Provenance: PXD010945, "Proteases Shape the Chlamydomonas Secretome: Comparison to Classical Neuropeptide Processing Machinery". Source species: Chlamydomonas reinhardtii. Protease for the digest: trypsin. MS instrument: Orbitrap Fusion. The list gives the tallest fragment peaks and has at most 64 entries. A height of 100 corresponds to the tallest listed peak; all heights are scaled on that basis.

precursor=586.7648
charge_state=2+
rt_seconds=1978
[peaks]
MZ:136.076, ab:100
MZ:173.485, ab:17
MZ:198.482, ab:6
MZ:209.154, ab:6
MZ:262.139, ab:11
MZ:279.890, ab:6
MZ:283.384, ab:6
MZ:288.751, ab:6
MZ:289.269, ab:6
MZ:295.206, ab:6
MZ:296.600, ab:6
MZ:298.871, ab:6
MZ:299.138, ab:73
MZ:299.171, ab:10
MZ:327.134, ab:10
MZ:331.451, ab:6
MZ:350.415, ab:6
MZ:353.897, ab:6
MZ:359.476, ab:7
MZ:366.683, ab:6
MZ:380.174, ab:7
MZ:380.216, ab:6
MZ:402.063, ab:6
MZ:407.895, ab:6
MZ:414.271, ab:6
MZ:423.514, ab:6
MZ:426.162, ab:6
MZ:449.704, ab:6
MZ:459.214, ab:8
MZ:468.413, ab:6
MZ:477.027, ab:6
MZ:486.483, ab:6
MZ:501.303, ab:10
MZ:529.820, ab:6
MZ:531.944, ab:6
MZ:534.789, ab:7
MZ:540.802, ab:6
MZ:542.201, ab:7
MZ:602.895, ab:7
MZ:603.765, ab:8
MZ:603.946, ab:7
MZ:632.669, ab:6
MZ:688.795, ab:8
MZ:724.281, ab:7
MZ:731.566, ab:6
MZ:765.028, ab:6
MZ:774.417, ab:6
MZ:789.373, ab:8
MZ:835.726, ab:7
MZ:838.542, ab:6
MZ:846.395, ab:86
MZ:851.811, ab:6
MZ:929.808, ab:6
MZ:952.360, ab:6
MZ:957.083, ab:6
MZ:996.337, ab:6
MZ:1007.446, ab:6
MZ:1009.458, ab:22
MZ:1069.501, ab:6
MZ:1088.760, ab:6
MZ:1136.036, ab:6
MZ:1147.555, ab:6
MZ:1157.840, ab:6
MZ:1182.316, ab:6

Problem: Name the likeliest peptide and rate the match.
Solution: YYGGNENIDK - 0.99

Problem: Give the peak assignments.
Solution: 136.076 Y immonium, 262.139 y(2), 299.138 a(2), 327.134 b(2), 366.683 y(6) 2+, 789.373 y(7), 846.395 y(8), 1009.458 y(9)

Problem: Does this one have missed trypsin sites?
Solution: There are none.

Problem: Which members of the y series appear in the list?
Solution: y2, y6, y7, y8 and y9.